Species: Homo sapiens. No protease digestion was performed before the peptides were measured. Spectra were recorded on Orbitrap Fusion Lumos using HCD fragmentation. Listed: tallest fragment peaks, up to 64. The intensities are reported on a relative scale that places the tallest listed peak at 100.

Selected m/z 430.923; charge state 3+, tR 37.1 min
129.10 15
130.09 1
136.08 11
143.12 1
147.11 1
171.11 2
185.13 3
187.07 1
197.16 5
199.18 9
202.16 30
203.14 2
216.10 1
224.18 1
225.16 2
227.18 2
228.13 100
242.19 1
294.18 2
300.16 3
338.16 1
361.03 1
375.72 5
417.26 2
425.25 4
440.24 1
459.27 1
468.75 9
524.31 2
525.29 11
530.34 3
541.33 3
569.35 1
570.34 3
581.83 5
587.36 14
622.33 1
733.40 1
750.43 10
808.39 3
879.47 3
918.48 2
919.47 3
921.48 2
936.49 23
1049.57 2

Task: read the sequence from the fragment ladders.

A neutral mass of 1289.747 Da follows from the precursor at m/z 430.923 with charge 3+.

The y series goes from the C-terminus, and its starting value is water plus a proton (19.018):
y1 147.11: +128.09 = K
y3 417.26: +270.15 = tentatively N + R, order unknown
y4 530.34: +113.08 = L/I
y5 587.36: +57.02 = G
y6 750.43: +163.07 = Y
y7 879.47: +129.04 = E
y8 936.49: +57.02 = G
y9 1049.57: +113.08 = L/I
Last y ion to whole peptide (MH+): 241.18 = tentatively K + L/I, order unknown

b ladder as read from the N-terminus, with a proton (1.007) as the base:
b2 242.19: +241.18 = tentatively K + L/I, order unknown
b(n) 541.33: +299.14 = a gap of unknown composition

These singly charged ions give only part of the sequence: [241.18]LGEYGL[270.15]K. L stands for leucine or isoleucine, which have the same mass.

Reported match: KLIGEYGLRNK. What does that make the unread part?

Gap 241.18 -> KL (241.179)
Gap 270.15 -> RN (270.144)
The peptide's calculated mass is 1289.746 Da.

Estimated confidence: 0.99
Ion assignments: y1-H2O (129.10), y1-NH3 (130.09), immonium Y (136.08), internal IG-CO (143.12), y1 (147.11), internal IG (171.11), internal GE (187.07), internal LI-CO (199.18), b2-H2O (224.18), b2-NH3 (225.16), internal LI (227.18), b2 (242.19), y5(2+) (294.18), internal IGE (300.16), y6(2+) (375.72), y3 (417.26), parent-NH3(3+) (425.25), y7(2+) (440.24), y8(2+) (468.75), b5-NH3 (524.31), y9(2+) (525.29), y4 (530.34), b5 (541.33), y5-NH3 (570.34), y10(2+) (581.83), y5 (587.36), y6-NH3 (733.40), y6 (750.43), y7 (879.47), y8-H2O (918.48), y8-NH3 (919.47), y8 (936.49), y9 (1049.57)